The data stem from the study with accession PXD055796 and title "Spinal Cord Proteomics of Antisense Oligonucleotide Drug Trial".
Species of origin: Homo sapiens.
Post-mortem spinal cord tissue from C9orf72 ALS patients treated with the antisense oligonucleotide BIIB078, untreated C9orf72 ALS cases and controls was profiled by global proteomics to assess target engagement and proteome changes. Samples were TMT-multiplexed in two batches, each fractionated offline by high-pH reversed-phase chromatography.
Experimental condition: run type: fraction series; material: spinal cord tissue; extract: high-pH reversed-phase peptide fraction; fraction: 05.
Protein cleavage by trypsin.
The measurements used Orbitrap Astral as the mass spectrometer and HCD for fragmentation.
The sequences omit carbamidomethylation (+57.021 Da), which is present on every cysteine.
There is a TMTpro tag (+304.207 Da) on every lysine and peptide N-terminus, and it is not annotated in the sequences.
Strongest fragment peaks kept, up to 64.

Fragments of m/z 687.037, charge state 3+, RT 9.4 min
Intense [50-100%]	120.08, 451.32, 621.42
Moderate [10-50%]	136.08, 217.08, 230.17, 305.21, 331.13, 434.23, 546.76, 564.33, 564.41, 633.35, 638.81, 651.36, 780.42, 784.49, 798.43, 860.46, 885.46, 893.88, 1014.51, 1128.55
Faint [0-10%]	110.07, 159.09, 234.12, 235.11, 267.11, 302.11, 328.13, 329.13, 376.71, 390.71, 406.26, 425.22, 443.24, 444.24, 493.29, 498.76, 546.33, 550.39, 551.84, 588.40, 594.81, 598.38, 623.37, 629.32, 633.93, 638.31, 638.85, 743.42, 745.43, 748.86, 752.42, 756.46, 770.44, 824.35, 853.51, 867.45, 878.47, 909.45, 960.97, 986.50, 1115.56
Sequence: TSASFSENFYGLK
Assignment confidence: very strong
Other candidates: none close
Formula: C82[13C]14H145N17[15N]4O28; Theoretical neutral mass: 2058.0919 Da; Share of listed intensity explained: 67%; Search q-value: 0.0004; Protein match: Peroxisome assembly protein 12 (PEX12, O00623); Protein positions: 78-90; Species: Homo sapiens; Precursor neutral mass: 2058.089 Da; Order not shown by the fragments: none
Fragment assignments:
immonium F 120.08
immonium Y 136.08
internal-SE 217.08
internal-SF 235.11
tag ion 305.21
internal-SEN 331.13
b1 406.26
y1 451.32
b2 493.29
b3-H2O 546.33
b3 564.33
y2 564.41
y3 621.42
a4 623.37
b4-H2O 633.35
b4 651.36
a5 770.44
b5-H2O 780.42
y4 784.49
b5 798.43
b6-H2O 867.45
b6 885.46
b7 1014.51
b8 1128.55